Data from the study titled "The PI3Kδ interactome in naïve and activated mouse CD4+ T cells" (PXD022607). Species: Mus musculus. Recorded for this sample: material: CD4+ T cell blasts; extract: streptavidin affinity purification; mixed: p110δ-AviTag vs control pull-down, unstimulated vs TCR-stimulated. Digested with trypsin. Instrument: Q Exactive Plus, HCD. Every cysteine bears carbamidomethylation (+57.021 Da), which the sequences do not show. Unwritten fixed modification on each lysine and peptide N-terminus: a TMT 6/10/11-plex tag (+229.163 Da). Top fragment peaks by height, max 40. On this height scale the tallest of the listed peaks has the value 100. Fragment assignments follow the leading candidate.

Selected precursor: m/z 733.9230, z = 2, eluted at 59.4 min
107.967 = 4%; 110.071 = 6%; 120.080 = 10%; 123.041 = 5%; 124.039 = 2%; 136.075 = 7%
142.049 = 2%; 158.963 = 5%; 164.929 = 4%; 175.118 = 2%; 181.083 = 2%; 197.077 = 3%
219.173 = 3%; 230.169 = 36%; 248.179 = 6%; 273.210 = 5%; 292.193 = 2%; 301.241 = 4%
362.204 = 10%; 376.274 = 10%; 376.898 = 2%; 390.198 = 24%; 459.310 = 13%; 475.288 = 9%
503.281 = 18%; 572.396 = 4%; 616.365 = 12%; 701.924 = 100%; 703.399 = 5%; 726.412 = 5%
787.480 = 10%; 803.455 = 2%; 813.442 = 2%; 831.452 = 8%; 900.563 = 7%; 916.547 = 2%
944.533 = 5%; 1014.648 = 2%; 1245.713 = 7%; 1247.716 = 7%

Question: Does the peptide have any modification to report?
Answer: Yes. Present: oxidation on M7.

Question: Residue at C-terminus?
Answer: Lysine, symbol K.

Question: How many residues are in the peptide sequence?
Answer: The peptide is 8 residues long.

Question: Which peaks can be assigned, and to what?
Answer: {"whole tag": 230.169, "a1": 362.204, "y1": 376.274, "b1": 390.198, "y2-CH4SO": 459.310, "a2": 475.288, "b2": 503.281, "y3-CH4SO": 572.396, "b3": 616.365, "parent-CH4SO 2+": 701.924, "b4": 703.399, "y5-CH4SO": 787.480, "a5": 803.455, "b5-H2O": 813.442, "b5": 831.452, "y6-CH4SO": 900.563, "a6": 916.547, "b6": 944.533}

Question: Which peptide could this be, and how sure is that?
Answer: CIISQLM(+15.99)K
Probability correct: 99%

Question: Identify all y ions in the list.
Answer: y1.